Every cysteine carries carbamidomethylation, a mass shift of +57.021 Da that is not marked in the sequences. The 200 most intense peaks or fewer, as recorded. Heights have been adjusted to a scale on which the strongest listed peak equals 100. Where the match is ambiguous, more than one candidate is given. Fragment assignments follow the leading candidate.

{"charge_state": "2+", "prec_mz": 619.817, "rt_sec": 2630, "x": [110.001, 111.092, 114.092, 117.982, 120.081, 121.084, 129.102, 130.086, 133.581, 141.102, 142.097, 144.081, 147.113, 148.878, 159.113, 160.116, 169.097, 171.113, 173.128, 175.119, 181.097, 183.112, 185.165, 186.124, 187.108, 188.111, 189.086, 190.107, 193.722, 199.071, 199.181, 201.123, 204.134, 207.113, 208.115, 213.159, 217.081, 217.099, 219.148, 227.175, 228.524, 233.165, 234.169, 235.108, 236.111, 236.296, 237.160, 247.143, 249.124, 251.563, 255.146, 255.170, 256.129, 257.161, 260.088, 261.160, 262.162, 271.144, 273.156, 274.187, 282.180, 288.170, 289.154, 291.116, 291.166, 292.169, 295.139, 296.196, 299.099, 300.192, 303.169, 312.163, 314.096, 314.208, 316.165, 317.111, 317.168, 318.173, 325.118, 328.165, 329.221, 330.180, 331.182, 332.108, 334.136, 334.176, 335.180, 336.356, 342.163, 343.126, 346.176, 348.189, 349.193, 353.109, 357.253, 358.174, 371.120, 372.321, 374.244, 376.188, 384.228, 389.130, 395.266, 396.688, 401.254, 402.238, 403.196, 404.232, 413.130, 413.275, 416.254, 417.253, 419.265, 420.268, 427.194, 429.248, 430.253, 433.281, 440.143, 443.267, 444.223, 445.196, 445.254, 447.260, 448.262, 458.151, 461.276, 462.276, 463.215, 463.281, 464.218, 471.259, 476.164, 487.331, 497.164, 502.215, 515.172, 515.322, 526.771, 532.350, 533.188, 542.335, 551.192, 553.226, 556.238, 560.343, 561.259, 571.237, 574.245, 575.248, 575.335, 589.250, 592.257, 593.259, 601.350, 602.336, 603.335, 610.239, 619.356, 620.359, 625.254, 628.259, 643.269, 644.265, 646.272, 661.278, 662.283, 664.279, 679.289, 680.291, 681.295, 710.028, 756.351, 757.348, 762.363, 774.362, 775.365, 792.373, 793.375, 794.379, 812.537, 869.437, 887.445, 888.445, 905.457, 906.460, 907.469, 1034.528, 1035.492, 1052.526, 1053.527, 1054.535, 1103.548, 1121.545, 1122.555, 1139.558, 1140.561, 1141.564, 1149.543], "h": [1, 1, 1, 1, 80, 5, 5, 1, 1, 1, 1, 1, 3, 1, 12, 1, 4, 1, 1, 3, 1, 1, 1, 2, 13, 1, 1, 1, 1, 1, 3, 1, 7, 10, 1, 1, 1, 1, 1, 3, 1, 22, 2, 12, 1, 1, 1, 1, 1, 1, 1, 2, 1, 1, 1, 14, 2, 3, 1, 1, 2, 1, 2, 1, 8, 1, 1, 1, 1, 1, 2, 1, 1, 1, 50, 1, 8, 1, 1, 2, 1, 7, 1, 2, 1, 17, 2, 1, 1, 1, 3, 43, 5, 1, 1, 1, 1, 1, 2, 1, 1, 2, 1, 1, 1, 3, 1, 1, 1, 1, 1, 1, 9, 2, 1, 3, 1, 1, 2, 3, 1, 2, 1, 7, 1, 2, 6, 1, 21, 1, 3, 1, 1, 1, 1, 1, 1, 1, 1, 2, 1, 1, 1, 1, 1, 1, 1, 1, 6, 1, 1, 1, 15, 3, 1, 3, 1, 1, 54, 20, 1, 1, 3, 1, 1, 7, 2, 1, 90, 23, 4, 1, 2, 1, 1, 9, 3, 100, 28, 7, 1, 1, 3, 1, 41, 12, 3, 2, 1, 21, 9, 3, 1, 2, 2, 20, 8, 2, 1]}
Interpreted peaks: 147.113 y1, 204.134 y2, 291.166 y3, 348.189 y4, 463.215 y5, 592.257 y6, 679.289 y7, 792.373 y8, 396.688 y8^2, 905.457 y9, 1052.526 y10, 526.771 y10^2, 1139.558 y11, 187.108 b2, 334.176 b3, 447.260 b4, 560.343 b5, 1035.492 b10, 129.102 y1-18, 130.086 y1-17, 186.124 y2-18, 273.156 y3-18, 330.180 y4-18, 574.245 y6-18, 661.278 y7-18, 774.362 y8-18, 887.445 y9-18, 444.223 y9-18^2, 1121.545 y11-18, 169.097 b2-18, 316.165 b3-18, 429.248 b4-18, 542.335 b5-18, 159.113 a2, 419.265 a4, 532.350 a5, 173.128 internal-LS-28, 183.112 internal-LS-18, 189.086 internal-SE-28, 199.071 internal-SE-18, 199.181 internal-LL-28, 201.123 internal-LS, 207.113 internal-SF-28, 217.081 internal-SE, 217.099 internal-SF-18, 227.175 internal-LL, 233.165 internal-FL-28, 235.108 internal-SF, 260.088 internal-DGS, 261.160 internal-FL, 296.196 internal-LLS-18, 314.096 internal-SED-18, 314.208 internal-LLS, 317.111 internal-DGSG, 332.108 internal-SED, 374.244 internal-FLL, 389.130 internal-SEDG, 445.196 internal-LSED, 461.276 internal-SFLL, 120.081 imm. F, 121.084 imm. F iso1, 160.116 a2 iso1, 188.111 b2 iso1, 208.115 internal-SF-28 iso1, 234.169 internal-FL-28 iso1, 236.111 internal-SF iso1, 262.162 internal-FL iso1, 292.169 y3 iso1, 317.168 b3-18 iso1, 318.173 b3-18 iso2, 331.182 y4-18 iso1, 335.180 b3 iso1, 349.193 y4 iso1, 420.268 a4 iso1, 430.253 b4-18 iso1, 448.262 b4 iso1, 462.276 internal-SFLL iso1, 463.281 internal-SFLL iso2, 464.218 y5 iso1, 575.248 y6-18 iso1, 593.259 y6 iso1, 662.283 y7-18 iso1, 680.291 y7 iso1, 681.295 y7 iso2, 775.365 y8-18 iso1, 793.375 y8 iso1, 794.379 y8 iso2, 888.445 y9-18 iso1, 906.460 y9 iso1, 907.469 y9 iso2, 1053.527 y10 iso1, 1054.535 y10 iso2, 1122.555 y11-18 iso1, 1140.561 y11 iso1, 1141.564 y11 iso2
Leading candidate: VSFLLSEDGSGK
Est. probability: 99%
Mods: none
Formula: C54H87N13O20
Explained intensity: 84%
Protein match: Hexokinase-1 (HK1, P19367)
Residues: 888-899
Species: Homo sapiens
Neutral mass: 1237.619 Da
Order taken from the database: none

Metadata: Biological source: Homo sapiens. These are HCD spectra.